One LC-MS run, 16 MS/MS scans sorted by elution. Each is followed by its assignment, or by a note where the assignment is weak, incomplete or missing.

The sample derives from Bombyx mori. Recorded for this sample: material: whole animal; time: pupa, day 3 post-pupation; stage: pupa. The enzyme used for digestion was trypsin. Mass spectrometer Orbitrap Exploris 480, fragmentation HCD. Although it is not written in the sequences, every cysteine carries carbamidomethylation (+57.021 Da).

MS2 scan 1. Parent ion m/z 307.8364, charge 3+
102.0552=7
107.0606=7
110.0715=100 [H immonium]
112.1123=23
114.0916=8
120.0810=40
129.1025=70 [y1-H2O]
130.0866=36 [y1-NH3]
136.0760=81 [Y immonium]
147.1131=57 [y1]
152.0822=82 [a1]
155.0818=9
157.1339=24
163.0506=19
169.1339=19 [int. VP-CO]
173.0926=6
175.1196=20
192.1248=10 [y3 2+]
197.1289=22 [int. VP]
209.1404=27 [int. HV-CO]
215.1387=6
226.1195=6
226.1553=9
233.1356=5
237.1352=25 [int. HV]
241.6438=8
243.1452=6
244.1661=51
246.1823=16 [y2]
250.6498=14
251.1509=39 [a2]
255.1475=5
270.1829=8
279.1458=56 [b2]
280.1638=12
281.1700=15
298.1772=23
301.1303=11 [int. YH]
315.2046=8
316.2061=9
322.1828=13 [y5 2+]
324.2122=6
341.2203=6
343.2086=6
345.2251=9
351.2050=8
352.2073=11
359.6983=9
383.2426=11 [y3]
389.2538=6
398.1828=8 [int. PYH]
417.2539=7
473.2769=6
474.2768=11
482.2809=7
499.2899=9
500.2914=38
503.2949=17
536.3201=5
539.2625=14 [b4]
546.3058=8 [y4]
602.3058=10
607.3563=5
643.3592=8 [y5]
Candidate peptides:
1. [Acetyl]-HVPYHVK (60%)

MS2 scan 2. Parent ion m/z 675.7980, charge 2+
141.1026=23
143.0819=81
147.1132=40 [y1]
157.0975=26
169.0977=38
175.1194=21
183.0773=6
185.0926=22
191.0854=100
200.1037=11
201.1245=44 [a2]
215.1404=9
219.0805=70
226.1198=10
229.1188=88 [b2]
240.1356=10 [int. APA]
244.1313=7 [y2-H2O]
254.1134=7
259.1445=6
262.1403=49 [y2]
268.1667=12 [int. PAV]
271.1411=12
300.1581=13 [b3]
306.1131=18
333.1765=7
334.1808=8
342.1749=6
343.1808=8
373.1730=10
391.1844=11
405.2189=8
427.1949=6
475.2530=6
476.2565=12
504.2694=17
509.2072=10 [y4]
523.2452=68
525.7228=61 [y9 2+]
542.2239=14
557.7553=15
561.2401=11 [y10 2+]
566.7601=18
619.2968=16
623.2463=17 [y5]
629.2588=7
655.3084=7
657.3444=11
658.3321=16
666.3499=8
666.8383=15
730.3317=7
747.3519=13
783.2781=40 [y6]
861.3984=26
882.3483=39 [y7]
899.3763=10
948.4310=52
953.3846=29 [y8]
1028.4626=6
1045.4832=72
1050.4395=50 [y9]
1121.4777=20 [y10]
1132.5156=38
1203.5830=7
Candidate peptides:
1. VEAPAVCNSCDK as its M+1 isotope (99%)

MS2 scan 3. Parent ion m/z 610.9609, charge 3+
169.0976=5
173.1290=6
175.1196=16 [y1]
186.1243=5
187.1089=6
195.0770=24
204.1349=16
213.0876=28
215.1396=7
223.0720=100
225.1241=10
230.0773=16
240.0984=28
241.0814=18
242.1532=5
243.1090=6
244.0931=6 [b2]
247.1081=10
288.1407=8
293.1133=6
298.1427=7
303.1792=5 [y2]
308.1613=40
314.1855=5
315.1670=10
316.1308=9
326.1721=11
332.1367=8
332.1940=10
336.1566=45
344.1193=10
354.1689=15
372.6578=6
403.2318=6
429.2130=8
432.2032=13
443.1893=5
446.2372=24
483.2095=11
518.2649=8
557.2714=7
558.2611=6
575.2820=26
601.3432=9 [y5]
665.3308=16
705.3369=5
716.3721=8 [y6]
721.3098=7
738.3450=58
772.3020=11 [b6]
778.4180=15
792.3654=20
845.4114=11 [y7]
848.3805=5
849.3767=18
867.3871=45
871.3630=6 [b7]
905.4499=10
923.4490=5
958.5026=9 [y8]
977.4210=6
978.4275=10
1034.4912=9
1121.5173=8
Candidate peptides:
1. NENHNYVLEDNALQR as its M+2 isotope (90%)

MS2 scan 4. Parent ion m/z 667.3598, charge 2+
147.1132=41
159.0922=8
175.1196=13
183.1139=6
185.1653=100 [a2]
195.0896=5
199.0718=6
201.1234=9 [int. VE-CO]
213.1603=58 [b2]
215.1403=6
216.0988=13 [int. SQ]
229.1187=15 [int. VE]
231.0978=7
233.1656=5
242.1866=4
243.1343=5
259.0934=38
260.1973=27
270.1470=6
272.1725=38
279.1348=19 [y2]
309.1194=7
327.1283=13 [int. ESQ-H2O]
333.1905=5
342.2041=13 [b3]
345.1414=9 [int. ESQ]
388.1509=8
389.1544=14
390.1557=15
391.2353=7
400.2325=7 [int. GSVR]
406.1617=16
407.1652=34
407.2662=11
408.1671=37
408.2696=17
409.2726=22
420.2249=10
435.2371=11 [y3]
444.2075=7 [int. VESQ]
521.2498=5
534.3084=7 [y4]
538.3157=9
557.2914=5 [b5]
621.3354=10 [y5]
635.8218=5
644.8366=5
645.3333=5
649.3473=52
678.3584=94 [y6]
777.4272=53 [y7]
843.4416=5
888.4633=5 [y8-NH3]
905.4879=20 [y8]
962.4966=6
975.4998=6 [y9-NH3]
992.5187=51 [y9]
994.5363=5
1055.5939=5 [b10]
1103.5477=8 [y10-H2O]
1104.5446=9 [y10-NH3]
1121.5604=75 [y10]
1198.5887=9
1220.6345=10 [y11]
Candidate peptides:
1. IVESQVGSVRPY (99%)

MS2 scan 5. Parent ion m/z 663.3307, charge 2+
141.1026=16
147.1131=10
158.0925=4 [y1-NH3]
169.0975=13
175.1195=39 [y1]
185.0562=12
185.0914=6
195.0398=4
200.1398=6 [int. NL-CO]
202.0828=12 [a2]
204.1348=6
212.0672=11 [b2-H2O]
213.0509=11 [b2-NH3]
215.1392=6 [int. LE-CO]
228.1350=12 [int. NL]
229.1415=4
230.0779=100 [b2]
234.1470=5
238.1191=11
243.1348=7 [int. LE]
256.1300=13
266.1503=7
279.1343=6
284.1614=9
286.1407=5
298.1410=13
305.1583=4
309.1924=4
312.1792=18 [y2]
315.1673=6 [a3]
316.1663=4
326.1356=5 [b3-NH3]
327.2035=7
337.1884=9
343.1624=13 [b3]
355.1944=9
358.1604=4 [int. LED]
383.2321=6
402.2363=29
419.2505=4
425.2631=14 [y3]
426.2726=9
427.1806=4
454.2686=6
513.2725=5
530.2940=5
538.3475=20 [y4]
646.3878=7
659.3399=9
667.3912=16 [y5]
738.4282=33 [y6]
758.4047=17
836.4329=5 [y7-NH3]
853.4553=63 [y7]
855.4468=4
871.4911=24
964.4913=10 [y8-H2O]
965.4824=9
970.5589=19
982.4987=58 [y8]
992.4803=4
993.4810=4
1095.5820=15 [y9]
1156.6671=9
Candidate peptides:
1. DNLEDAELLHR as its M+1 isotope (99%)

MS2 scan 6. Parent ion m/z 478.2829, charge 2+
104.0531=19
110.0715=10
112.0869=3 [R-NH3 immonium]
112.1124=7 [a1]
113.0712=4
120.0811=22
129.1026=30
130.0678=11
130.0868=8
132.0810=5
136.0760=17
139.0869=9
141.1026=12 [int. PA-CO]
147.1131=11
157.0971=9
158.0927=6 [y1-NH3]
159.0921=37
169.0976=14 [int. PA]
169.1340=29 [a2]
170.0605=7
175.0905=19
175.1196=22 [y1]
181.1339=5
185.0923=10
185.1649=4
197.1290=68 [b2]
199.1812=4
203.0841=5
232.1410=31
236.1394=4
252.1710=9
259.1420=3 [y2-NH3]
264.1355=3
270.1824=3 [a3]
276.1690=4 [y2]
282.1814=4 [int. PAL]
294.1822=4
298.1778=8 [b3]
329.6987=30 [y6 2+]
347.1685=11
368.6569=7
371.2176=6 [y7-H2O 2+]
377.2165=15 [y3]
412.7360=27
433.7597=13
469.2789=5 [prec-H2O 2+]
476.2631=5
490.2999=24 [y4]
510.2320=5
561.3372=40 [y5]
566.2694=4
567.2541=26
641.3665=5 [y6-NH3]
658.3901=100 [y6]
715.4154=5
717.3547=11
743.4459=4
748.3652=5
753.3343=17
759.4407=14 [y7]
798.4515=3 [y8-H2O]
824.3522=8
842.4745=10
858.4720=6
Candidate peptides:
1. [Delta:H(2)C(2)]-LGTPALTTR (80%)

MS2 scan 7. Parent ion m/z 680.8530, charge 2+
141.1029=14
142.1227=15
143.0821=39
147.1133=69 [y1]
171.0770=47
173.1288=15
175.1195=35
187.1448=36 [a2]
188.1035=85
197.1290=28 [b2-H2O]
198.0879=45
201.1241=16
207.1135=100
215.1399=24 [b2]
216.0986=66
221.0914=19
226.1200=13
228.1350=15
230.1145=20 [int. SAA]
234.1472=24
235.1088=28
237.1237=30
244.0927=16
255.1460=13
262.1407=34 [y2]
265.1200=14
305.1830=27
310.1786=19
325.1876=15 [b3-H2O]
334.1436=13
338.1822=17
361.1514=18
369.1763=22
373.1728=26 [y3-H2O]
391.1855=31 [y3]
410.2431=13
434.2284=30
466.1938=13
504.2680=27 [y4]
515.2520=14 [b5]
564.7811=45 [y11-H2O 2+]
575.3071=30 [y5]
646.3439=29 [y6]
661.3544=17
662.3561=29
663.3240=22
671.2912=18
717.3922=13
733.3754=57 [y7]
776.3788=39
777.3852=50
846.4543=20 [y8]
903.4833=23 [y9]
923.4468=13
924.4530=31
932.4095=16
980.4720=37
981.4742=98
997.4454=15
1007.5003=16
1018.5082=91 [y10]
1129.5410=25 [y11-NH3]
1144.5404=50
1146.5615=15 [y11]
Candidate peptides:
1. LTQN[Deamidated]GLSAAIEDK (99%)

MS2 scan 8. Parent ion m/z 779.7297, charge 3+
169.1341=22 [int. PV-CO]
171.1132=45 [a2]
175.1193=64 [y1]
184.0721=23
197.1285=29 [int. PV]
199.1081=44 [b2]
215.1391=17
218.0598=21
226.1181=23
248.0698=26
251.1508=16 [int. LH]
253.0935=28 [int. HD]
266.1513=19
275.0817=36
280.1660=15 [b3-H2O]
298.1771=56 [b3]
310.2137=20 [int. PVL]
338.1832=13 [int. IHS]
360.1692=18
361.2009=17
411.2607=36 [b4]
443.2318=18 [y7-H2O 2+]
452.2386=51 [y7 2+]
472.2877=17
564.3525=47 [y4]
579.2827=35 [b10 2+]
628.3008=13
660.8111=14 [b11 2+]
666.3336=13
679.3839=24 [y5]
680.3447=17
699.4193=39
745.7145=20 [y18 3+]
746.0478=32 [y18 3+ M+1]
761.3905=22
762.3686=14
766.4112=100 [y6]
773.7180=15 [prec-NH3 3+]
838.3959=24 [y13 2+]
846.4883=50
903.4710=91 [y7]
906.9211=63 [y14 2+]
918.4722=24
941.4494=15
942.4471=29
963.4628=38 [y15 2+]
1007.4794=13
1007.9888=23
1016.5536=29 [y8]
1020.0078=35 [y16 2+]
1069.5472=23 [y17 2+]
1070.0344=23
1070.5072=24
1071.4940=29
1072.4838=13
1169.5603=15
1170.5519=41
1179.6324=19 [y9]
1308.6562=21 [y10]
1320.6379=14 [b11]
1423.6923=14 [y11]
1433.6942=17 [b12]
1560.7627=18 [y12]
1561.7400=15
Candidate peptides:
1. TPVLLHDHDEYIHSDIYLR as its M+1 isotope (99%)

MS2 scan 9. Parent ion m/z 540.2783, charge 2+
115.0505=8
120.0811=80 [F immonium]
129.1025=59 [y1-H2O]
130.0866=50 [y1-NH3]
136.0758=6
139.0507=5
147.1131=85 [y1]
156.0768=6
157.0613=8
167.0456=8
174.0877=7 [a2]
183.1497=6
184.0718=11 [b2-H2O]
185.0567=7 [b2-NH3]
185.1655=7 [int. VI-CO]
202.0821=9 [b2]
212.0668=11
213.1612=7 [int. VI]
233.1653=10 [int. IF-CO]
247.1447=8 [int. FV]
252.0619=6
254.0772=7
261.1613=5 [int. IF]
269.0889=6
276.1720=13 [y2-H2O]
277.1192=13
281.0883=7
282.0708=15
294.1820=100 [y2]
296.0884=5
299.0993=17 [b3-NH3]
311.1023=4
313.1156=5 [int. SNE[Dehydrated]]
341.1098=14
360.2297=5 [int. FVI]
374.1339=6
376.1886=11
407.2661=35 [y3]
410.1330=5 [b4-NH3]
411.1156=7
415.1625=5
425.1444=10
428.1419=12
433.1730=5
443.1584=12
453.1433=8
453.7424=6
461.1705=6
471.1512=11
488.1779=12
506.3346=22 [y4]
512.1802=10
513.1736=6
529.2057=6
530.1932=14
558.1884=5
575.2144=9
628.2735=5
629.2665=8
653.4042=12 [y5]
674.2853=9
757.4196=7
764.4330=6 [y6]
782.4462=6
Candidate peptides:
1. NSNE[Dehydrated]FVIFK (50%)
2. NS[Dehydrated]NEFVIFK (35%)

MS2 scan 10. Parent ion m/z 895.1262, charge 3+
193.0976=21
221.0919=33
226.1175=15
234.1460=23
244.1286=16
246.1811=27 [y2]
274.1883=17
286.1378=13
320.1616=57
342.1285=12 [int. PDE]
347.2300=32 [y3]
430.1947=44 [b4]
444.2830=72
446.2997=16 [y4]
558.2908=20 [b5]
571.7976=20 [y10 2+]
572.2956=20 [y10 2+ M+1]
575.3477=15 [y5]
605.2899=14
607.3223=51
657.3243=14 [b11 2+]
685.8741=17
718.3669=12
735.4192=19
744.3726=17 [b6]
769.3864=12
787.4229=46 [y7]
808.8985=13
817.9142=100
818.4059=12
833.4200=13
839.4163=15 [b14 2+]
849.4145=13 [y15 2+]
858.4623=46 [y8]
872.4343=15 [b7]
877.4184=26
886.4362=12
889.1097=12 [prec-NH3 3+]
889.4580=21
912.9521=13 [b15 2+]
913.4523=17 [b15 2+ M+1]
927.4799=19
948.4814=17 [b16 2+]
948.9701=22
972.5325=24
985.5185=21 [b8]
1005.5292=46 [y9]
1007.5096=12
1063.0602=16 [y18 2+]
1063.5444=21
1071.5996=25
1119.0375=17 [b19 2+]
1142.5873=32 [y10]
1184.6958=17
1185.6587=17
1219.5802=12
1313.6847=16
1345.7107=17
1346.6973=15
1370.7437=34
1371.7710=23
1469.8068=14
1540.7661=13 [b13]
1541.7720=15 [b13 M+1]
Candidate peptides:
1. ADKDKWQINVDVQHFAPDEVTVK as its M+1 isotope (99%)

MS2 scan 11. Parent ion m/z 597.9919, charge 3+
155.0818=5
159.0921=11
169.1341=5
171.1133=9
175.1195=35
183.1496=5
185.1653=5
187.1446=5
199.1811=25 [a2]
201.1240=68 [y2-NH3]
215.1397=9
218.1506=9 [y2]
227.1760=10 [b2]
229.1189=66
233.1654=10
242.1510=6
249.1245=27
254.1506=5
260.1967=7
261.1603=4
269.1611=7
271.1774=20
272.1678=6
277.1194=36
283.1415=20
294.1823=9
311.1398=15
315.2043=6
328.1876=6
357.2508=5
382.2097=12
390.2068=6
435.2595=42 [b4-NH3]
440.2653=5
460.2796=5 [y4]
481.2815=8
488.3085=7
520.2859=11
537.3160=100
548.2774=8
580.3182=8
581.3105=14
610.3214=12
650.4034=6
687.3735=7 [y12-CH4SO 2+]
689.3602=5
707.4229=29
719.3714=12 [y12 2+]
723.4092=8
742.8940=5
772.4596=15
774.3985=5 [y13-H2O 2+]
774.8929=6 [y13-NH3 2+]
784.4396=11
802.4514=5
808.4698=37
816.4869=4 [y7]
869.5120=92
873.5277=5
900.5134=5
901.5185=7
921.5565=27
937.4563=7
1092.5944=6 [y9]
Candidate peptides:
1. ILQPTM[Oxidation]FEDIKEIAK (35%)

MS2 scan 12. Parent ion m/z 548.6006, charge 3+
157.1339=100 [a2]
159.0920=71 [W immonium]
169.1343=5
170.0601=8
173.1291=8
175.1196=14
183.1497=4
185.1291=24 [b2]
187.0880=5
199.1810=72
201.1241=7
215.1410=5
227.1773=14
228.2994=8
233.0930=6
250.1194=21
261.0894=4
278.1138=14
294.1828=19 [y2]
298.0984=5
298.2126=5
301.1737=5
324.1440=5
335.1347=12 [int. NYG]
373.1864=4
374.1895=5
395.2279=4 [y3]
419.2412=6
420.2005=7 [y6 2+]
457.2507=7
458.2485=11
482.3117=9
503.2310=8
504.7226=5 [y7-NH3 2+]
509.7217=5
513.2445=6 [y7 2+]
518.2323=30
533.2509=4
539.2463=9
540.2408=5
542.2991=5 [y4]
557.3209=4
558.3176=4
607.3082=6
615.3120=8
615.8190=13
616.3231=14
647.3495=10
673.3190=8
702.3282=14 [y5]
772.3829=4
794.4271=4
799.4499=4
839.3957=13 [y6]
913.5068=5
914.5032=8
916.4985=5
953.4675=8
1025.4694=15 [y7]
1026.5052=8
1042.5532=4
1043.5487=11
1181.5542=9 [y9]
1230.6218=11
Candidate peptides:
1. AINYGVWHCFTFK as its M+1 isotope (98%)

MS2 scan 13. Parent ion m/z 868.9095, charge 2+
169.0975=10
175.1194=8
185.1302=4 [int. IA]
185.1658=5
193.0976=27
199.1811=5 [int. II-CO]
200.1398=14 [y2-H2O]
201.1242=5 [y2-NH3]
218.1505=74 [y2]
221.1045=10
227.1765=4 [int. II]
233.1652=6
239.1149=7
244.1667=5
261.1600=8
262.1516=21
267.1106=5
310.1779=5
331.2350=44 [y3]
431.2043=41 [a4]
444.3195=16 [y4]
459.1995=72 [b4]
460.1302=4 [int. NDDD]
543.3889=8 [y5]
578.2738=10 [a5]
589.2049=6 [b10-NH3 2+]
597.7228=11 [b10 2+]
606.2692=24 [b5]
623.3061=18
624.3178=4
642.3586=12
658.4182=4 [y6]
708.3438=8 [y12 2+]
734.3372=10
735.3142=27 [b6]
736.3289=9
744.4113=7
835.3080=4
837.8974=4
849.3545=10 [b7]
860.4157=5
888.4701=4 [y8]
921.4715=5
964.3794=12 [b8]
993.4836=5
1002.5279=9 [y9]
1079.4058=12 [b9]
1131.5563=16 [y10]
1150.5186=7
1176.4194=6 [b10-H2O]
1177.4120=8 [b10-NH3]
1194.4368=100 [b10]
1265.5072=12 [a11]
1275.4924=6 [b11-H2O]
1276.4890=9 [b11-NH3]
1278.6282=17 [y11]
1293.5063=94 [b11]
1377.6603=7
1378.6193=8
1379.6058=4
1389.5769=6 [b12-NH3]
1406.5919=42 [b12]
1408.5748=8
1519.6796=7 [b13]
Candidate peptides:
1. LGEHFENDDDVIIAK with a sodium ion in place of a proton (+21.982 Da); the site is not settled (90%)

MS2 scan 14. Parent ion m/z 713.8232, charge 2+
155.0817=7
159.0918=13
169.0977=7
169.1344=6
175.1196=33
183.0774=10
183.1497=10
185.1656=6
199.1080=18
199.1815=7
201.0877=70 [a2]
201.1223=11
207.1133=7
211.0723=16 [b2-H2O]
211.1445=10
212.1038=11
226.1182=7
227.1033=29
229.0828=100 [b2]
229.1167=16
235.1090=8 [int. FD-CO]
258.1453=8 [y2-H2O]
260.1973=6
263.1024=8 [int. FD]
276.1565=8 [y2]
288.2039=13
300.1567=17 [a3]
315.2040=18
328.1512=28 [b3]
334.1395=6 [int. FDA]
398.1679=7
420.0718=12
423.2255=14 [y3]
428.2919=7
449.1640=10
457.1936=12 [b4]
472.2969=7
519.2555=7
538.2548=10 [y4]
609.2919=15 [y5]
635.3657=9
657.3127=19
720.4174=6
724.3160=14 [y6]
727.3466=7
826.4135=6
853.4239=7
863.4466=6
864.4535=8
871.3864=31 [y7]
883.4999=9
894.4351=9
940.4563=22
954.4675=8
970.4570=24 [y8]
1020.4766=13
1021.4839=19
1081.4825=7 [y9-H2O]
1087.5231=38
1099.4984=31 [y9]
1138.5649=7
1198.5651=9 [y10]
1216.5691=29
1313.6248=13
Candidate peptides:
1. [Acetyl]-DAVEVFDADFEK (85%)

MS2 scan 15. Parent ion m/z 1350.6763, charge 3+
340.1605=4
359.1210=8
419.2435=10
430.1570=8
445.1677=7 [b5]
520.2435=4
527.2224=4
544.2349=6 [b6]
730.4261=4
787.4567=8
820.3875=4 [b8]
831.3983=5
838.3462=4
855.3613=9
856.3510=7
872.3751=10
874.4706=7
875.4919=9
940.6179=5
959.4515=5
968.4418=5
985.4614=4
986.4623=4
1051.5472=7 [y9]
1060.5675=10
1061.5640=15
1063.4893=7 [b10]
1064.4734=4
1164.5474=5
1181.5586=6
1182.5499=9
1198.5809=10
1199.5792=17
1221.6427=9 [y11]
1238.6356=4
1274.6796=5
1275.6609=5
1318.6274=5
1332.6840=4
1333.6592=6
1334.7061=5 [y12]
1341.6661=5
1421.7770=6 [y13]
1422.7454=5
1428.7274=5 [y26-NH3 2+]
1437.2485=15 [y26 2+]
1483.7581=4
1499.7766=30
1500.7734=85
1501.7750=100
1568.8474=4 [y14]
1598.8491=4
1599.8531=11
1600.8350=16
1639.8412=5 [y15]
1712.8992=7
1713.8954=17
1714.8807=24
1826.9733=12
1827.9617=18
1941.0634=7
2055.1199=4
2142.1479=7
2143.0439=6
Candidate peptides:
1. SGNADVYLNEIPGGQYTNLQFQAFSLGLGSQFEEVKK as its M+1 isotope (85%)

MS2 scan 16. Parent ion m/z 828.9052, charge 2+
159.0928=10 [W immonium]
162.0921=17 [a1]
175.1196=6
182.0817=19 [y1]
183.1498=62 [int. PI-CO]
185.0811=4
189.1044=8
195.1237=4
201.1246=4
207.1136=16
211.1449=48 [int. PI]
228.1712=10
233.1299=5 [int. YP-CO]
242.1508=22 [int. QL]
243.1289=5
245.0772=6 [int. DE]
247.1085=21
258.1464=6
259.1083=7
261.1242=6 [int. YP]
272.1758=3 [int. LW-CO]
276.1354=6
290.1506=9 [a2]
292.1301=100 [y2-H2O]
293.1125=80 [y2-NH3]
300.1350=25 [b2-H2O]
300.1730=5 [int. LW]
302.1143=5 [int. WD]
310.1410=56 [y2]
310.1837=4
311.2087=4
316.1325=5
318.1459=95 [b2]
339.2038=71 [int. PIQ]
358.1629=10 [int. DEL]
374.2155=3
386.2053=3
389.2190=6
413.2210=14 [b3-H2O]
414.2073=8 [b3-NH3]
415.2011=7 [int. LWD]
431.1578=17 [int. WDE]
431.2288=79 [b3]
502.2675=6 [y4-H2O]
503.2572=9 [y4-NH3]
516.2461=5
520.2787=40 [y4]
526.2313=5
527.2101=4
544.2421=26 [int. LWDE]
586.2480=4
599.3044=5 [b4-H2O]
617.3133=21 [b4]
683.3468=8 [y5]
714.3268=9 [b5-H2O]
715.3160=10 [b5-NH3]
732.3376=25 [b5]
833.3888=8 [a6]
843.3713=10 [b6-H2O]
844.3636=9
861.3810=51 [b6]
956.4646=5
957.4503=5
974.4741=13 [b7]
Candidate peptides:
1. [Acetyl]-FQLWDELYPIQY (65%)